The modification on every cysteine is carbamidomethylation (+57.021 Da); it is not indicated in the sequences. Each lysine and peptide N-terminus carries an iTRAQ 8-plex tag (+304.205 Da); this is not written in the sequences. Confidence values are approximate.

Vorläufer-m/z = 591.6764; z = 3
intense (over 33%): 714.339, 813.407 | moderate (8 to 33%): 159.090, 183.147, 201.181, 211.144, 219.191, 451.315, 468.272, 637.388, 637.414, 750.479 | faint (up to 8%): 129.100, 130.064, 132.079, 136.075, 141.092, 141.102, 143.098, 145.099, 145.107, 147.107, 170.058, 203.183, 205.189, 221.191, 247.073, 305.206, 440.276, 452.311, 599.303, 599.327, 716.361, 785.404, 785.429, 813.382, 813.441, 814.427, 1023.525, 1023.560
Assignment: YMDVPILWK
Assignment confidence: 0.99
Elemental formula: C71[13C]14H133N17[15N]2O19S
Calculated monoisotopic mass: 1772.0156 Da
Precursor mass error: -4.6 ppm
Matched intensity: 66%
Cleavages seen: 7 of 8
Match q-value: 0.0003
From protein: Tyrosinase copper-binding domain-containing protein (Ahy_A03g011642, A0A445DRB1)
Position in protein: 410-418
Protein's organism: Arachis hypogaea
Ion assignments: b3 = 714.339 | b4 = 813.407 | y1 = 451.315 | b1 = 468.272 | y2 = 637.388 | imm W = 159.090 | PI-CO internal = 183.147 | y3 = 750.479 | PI internal = 211.144 | a1 = 440.276 | b6 = 1023.560 | b2 = 599.303 | imm Y = 136.075 | MD internal = 247.073

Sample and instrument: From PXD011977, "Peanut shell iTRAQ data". Organism of origin: Arachis hypogaea. Sample details: run type: fraction series; material: shell; extract: high-pH reversed-phase peptide fraction; itraq channels: mixed treatment conditions. The protein sample was treated with trypsin for digestion. The instrument in this experiment was TripleTOF 5600.